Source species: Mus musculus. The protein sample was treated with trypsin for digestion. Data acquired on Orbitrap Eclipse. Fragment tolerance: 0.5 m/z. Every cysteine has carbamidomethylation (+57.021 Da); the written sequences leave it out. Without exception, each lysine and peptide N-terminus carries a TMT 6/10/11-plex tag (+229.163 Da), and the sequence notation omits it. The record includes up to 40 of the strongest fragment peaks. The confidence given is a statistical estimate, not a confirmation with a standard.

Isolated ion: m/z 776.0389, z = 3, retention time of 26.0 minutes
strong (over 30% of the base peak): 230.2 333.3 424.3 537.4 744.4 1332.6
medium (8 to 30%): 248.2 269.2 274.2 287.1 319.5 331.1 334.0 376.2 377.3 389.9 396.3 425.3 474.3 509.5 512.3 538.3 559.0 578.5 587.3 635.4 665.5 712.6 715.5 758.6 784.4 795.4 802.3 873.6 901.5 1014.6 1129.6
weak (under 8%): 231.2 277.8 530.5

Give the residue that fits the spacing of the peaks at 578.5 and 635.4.
Measured gap 56.9 versus residue mass 57.0: a match to glycine (G).

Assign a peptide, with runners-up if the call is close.
1) GHIQLSYTDGDDCGSDK (almost certain)

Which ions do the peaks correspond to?
* 269.2 = b3++
* 287.1 = b1+
* 333.3 = b4++
* 376.2 = y1+
* 389.9 = b5++
* 396.3 = a2+
* 424.3 = b2+
* 425.3 = b2+ isotope
* 474.3 = y2-NH3+
* 537.4 = b3+
* 538.3 = b3+ isotope
* 578.5 = y3+
* 635.4 = y4+
* 665.5 = b4+
* 795.4 = y5+
* 1129.6 = b8+

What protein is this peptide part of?
Cation-independent mannose-6-phosphate receptor (Igf2r, Q07113), residues 554 to 570.